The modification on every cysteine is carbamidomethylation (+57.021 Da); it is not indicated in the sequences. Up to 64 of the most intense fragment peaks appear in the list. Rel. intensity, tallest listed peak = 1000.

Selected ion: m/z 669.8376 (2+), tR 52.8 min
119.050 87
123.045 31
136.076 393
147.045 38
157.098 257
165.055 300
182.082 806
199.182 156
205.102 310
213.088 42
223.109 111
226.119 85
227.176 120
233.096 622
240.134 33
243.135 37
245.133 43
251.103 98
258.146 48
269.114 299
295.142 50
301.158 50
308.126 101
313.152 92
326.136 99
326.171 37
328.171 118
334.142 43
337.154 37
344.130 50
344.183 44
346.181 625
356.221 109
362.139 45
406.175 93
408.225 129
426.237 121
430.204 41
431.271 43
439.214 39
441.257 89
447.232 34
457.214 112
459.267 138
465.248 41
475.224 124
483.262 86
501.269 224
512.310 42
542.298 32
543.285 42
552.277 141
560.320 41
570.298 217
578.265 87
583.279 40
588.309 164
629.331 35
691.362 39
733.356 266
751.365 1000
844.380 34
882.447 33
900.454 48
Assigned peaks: {"y1": 182.082, "y2": 269.114, "y3": 326.136, "y6": 583.279, "y8": 751.365, "b2": 233.096, "b3": 346.181, "b4": 459.267, "b5": 588.309, "b9": 900.454, "y2-H2O": 251.103, "y3-H2O": 308.126, "y8-H2O": 733.356, "b3-H2O": 328.171, "b4-H2O": 441.257, "b5-H2O": 570.298, "b9-H2O": 882.447, "a2": 205.102, "a4": 431.271, "internal LL-CO": 199.182, "internal PAG": 226.119, "internal LL": 227.176, "internal GSL-H2O": 240.134, "internal LQ[Deamidated]": 243.135, "internal ML": 245.133, "internal GSL": 258.146, "internal PAGS": 313.152, "internal LLQ[Deamidated]": 356.221, "internal PAGSL": 426.237, "internal PAGSLG": 483.262, "imm Y": 136.076}
Potential peptides: {"TMLLQ[Deamidated]PAGSLGSY": "99%"}
PTMs: deamidation on Q5
Precursor error: +5.2 ppm
From protein: Prostaglandin-H2 D-isomerase (PTGDS, P41222)
Location: 93-105
Protein's organism: Homo sapiens
Observed mass: 1337.661 Da
Residues whose order the peaks leave open: T1-M2, P6-A7, G8-S9

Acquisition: The sample was sourced from Homo sapiens. Fragmentation | HCD.